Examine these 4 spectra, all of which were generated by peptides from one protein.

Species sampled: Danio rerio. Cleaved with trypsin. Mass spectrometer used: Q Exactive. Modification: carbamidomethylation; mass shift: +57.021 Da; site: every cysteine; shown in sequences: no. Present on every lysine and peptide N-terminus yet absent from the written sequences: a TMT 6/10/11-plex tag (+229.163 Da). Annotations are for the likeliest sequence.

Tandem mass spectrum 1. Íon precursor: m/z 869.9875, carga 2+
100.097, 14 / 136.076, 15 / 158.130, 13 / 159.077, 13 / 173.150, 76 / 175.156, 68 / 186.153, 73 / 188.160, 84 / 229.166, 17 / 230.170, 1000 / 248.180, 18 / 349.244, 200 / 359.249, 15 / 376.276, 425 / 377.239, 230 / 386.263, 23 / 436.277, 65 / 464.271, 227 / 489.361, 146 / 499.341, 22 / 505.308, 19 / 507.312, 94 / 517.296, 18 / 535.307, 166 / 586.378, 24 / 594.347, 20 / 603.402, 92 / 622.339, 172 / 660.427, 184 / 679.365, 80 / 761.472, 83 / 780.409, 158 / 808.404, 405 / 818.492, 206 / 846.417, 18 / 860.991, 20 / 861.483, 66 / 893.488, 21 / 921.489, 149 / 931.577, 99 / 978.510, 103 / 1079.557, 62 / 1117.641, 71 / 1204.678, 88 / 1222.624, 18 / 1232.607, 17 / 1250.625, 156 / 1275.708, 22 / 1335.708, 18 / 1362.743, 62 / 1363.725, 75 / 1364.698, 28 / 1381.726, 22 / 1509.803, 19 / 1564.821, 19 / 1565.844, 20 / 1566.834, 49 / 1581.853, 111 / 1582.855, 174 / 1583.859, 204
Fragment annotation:
159.077,internal SA
230.170,whole tag
349.244,a1
359.249,y1-NH3
376.276,y1
377.239,b1
436.277,a2
464.271,b2
489.361,y2
507.312,a3
517.296,b3-H2O
535.307,b3
586.378,y3-NH3
594.347,a4
603.402,y3
622.339,b4
660.427,y4
679.365,b5
761.472,y5
780.409,a6
808.404,b6
818.492,y6
860.991,precursor-H2O²⁺
861.483,precursor-NH3²⁺
893.488,a7
921.489,b7
931.577,y7
978.510,b8
1079.557,b9
1117.641,y9
1204.678,y10
1222.624,a11
1232.607,b11-H2O
1250.625,b11
1275.708,y11
1362.743,y12
ID: FSASGELGTGNIK [0.99]

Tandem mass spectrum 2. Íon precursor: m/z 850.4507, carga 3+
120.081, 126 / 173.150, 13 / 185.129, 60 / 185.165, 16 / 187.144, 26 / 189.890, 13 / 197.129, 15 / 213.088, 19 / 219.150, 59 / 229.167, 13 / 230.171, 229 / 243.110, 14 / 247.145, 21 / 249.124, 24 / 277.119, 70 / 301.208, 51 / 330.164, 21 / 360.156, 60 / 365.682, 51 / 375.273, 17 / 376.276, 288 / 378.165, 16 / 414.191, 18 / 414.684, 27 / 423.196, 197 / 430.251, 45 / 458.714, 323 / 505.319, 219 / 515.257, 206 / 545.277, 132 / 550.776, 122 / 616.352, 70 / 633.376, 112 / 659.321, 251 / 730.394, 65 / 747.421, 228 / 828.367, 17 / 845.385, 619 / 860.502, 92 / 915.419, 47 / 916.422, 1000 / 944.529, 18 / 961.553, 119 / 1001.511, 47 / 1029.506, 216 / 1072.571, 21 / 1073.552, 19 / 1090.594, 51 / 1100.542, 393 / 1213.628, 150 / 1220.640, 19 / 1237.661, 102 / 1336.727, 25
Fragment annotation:
120.081,F immonium
185.129,internal AL
219.150,internal VF-CO
230.171,whole tag
243.110,internal NQ
247.145,internal VF
249.124,internal FE-CO
277.119,internal FE
301.208,b1
360.156,internal FET-H2O
376.276,y1
378.165,internal FET
430.251,b2
505.319,y2
545.277,b3
616.352,y3-NH3
633.376,y3
659.321,b4
730.394,y4-NH3
747.421,y4
845.385,b6
860.502,y5
916.422,b7
944.529,y6-NH3
961.553,y6
1001.511,a8
1029.506,b8
1090.594,y7
1100.542,b9
1213.628,b10
1220.640,y8-NH3
1237.661,y8
1336.727,y9
ID: AEDNADALALVFETLNQEK [0.99]

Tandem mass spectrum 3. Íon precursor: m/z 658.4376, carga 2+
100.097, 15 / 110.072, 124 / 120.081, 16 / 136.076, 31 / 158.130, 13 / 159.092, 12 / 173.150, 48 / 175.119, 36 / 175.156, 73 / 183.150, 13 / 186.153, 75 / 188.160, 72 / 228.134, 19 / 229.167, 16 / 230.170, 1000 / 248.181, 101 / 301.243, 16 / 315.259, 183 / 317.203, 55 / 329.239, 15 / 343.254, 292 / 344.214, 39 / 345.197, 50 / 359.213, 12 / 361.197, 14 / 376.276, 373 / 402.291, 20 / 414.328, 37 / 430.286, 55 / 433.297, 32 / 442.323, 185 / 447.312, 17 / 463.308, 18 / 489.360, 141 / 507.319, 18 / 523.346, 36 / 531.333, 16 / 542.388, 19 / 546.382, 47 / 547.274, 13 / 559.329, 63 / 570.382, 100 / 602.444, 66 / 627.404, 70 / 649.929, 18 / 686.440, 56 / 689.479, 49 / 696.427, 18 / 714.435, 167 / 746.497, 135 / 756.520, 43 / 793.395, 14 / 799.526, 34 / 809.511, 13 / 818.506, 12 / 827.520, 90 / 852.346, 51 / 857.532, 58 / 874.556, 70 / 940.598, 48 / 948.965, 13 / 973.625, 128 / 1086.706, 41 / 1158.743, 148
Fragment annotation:
228.134,internal VQ
230.170,whole tag
315.259,a1
343.254,b1
376.276,y1
414.328,a2
442.323,b2
489.360,y2
542.388,a3
570.382,b3
602.444,y3
627.404,b4
649.929,precursor-NH3²⁺
686.440,a5
689.479,y4
696.427,b5-H2O
714.435,b5
746.497,y5
799.526,a6
809.511,b6-H2O
827.520,b6
857.532,y6-NH3
874.556,y6
940.598,b7
973.625,y7
ID: LVQGSILK [0.99]

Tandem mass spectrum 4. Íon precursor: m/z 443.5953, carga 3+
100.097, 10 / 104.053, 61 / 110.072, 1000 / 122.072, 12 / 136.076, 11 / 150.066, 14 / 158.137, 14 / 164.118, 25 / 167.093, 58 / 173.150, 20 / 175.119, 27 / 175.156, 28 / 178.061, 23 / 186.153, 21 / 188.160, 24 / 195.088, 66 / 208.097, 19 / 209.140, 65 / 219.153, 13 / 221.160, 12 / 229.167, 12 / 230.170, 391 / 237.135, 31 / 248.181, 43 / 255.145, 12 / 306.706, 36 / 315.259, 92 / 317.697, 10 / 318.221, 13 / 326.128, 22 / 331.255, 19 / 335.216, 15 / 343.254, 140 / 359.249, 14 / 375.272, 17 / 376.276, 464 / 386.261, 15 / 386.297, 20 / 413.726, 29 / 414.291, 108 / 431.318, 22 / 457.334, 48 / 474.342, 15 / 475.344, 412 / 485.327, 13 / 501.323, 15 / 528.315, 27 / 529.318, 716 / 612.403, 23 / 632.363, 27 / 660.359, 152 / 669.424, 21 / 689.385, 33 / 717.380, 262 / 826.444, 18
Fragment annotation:
104.053,M immonium
110.072,H immonium
167.093,internal GH-CO
195.088,internal GH
209.140,internal HV-CO
230.170,whole tag
237.135,internal HV
306.706,y3²⁺
315.259,a1
326.128,internal MGH
335.216,y4²⁺
343.254,b1
359.249,y1-NH3
376.276,y1
386.297,a2
414.291,b2
457.334,y2-H2O
475.344,y2
501.323,a3
529.318,b3
612.403,y3
632.363,a4
660.359,b4
669.424,y4
689.385,a5
717.380,b5
ID: IADMGHVK [0.99]

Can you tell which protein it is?
Proliferating cell nuclear antigen (pcna, Q9PTP1).

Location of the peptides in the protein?
LVQGSILK (6-13), AEDNADALALVFETLNQEK (92-110), FSASGELGTGNIK (169-181), IADMGHVK (241-248).

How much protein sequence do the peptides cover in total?
The sequence coverage is 48 of 260 residues, equal to 18%.